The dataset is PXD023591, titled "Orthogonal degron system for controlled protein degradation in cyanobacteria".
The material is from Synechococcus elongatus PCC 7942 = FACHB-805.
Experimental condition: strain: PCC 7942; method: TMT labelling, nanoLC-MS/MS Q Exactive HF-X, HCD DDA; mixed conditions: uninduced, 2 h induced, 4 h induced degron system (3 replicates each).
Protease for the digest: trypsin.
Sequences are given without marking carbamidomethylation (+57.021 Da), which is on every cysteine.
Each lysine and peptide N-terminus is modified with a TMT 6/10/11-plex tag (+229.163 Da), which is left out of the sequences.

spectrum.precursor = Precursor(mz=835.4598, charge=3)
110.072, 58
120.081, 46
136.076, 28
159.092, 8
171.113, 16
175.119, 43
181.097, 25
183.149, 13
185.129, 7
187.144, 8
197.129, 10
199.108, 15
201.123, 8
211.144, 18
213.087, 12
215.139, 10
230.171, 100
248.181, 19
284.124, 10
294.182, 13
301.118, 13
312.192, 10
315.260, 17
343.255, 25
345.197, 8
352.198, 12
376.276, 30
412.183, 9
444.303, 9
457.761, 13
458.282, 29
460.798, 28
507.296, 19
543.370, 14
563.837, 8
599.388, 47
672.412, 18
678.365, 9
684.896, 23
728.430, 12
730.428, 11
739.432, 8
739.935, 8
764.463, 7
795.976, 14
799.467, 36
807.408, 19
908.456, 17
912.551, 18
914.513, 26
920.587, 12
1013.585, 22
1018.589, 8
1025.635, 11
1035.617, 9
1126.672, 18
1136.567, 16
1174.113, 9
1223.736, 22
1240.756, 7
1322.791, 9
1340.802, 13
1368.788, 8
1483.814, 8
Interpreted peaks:
- y1, 175.119
- y5, 920.587
- y5^2+, 460.798
- y6, 1035.617
- y9, 1368.788
- y9^2+, 684.896
- y10, 1483.814
- b1, 343.255
- b2, 458.282
- b4, 678.365
- b5, 807.408
- b6, 908.456
- b8, 1136.567
- y6-17, 1018.589
- a1, 315.260
- immonium F, 120.081
- immonium Y, 136.076
- tag ion, 230.171
Peptide matches:
1. LDYGETIDSFVDQLFKR	90%
Mods: only the fixed ones; Molecular formula: C109[13C]8H180N24[15N]2O34; Calculated monoisotopic mass: 2503.3364 Da; Mass error: +8.4 ppm; Matched intensity: 38%
Looks chimeric with: LTVEQNVILTHIPDAQLPTLLAEPLLTR/4 at m/z 835.24, with b2 444.303, b3 543.370, y5 599.388, b4 672.412, y6 728.430, y7 799.467, y8 912.551, b6 914.513, b7 1013.585, y9 1025.635, b8 1126.672, y11 1223.736, b10 1340.802